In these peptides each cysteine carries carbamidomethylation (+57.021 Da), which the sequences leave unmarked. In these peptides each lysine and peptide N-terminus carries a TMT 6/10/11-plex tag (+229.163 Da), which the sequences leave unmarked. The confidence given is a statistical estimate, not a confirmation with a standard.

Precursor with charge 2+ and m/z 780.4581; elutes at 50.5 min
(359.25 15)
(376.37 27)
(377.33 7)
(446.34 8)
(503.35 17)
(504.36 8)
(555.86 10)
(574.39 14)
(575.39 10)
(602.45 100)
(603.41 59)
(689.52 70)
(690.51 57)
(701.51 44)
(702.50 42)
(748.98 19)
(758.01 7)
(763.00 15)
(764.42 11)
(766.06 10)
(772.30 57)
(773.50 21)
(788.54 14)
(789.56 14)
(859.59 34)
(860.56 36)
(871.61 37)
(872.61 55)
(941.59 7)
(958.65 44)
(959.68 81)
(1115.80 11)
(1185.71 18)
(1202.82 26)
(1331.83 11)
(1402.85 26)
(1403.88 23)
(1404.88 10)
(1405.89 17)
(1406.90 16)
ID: ESGVVAVSPEK
Assignment confidence: very high, 99%
Modifications: only the fixed ones
Cleavages seen: 8 of 10
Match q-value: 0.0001
Source protein: Msx2-interacting protein (SPEN, Q96T58)
Order not fixed by the main ion series: S8-E10
What each peak is:
(359.25 15) <b1>
(376.37 27) <y1>
(377.33 7) <y1 M+1>
(446.34 8) <b2>
(503.35 17) <b3>
(504.36 8) <none>
(555.86 10) <none>
(574.39 14) <a4>
(575.39 10) <none>
(602.45 100) <y3 or b4>
(603.41 59) <none>
(689.52 70) <y4>
(690.51 57) <none>
(701.51 44) <b5>
(702.50 42) <none>
(748.98 19) <none>
(758.01 7) <none>
(763.00 15) <none>
(764.42 11) <none>
(766.06 10) <none>
(772.30 57) <none>
(773.50 21) <none>
(788.54 14) <y5>
(789.56 14) <none>
(859.59 34) <y6>
(860.56 36) <none>
(871.61 37) <b7>
(872.61 55) <none>
(941.59 7) <none>
(958.65 44) <y7>
(959.68 81) <none>
(1115.80 11) <none>
(1185.71 18) <none>
(1202.82 26) <none>
(1331.83 11) <none>
(1402.85 26) <none>
(1403.88 23) <none>
(1404.88 10) <none>
(1405.89 17) <none>
(1406.90 16) <none>

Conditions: Sampled organism(s): Homo sapiens. Experimental condition: run type: fraction series; strain: Jurkat; material: cells; health: T-cell acute lymphoblastic leukemia cell line; time: 4 hours; tmt channels: vehicle (DMSO) x3, ALV1 1 µM, ALV2 1 µM; fraction: 17. The digestion used trypsin. MS/MS on Orbitrap Fusion Lumos, fragmentation by CID. Fragments were measured at unit resolution, so match them within 0.5 m/z.